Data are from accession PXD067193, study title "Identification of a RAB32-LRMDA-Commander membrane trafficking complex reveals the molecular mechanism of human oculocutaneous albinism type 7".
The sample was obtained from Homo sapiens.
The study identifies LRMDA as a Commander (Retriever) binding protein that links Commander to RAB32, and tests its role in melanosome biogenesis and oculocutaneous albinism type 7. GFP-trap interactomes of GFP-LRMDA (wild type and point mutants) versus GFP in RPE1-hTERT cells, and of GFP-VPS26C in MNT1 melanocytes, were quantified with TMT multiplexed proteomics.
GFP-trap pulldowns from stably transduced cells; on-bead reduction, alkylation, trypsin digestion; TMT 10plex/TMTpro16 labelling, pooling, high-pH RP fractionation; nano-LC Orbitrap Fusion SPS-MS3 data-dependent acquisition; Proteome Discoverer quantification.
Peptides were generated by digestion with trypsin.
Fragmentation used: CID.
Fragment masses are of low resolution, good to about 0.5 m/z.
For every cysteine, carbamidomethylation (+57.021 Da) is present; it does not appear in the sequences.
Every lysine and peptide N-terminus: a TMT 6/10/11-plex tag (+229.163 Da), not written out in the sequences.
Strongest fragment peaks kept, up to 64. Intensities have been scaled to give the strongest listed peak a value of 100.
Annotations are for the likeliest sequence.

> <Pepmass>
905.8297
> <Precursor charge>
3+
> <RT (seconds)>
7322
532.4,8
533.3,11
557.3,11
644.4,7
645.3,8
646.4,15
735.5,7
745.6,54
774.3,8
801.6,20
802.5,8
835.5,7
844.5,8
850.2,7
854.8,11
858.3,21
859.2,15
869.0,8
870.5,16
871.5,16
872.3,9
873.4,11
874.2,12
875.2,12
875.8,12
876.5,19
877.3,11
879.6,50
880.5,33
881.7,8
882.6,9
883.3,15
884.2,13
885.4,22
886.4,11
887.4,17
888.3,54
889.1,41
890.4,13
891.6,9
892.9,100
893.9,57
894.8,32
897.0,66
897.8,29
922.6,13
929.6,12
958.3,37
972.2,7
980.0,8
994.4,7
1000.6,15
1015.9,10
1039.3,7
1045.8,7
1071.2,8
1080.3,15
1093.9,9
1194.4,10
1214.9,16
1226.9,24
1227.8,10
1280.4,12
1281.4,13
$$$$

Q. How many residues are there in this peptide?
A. Residues: 20.

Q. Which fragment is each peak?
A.
y5	644.4
y8	929.6
y9	1000.6
y11	1226.9
y15 2+	958.3
y16 2+	1015.9
y17 2+	1080.3
y19 2+	1194.4
b5	801.6
b9 2+	745.6
b13 2+	922.6
b14 2+	972.2
b16 2+	1093.9
b18 2+	1214.9
b6-H2O	870.5
b3 or y10 2+	557.3
b5 isotope	802.5

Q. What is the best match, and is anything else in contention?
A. VLDEDSKEDLLAGVENLEIR (prob. 0.99)

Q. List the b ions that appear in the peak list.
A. b5, b9, b13, b14, b16 and b18.

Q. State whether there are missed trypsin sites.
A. The chain stayed uncut after K7, which makes 1.